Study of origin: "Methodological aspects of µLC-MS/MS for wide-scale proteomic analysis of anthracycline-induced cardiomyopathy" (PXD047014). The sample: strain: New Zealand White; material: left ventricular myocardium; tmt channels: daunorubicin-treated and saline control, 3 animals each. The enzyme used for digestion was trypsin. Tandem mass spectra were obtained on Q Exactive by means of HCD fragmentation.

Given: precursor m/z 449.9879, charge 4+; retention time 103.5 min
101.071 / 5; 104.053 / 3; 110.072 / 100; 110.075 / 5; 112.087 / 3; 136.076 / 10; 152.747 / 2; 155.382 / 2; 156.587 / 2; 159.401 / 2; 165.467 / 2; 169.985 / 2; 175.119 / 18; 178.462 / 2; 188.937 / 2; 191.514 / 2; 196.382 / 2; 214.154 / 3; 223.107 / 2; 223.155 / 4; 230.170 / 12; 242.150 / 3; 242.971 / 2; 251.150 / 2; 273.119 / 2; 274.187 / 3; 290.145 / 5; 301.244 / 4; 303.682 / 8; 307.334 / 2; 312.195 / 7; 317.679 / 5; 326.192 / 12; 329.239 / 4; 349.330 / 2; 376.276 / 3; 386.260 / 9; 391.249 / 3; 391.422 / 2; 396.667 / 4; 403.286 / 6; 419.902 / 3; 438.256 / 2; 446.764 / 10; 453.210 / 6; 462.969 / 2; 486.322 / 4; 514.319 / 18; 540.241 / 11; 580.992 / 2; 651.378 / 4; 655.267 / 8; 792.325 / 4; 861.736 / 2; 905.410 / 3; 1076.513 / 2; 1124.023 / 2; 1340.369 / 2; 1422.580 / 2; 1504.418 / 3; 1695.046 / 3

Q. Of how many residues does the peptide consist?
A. Residue count: 13.

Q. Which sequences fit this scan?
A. (+229.16)-VGQHLQLHDSYDR [0.99]

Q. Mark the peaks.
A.
ion	m/z
imm Q	101.071
imm H	110.072
imm R-NH3	112.087
imm Y	136.076
y1	175.119
internal LQ-CO	214.154
internal HL-CO	223.155
whole tag	230.170
internal LQ	242.150
internal HL	251.150
y2-NH3	273.119
y2	290.145
a1	301.244
b4-NH3^2+	317.679
b4^2+	326.192
b1	329.239
b2	386.260
y6^2+	396.667
b9^3+	419.902
b6^2+	446.764
y3	453.210
a3	486.322
b3	514.319
y4	540.241
b4	651.378
y5	655.267
y6	792.325
y7	905.410

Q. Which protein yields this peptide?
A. Myosin-binding protein C, cardiac-type (MYBPC3, A0A5F9D9Z5), residues 204 to 216.

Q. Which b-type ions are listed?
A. b1, b2, b3, b4, b6 and b9.

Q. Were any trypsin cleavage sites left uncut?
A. Zero.

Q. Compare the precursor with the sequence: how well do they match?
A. Calculated m/z 449.9865 implies an error of +3.1 ppm.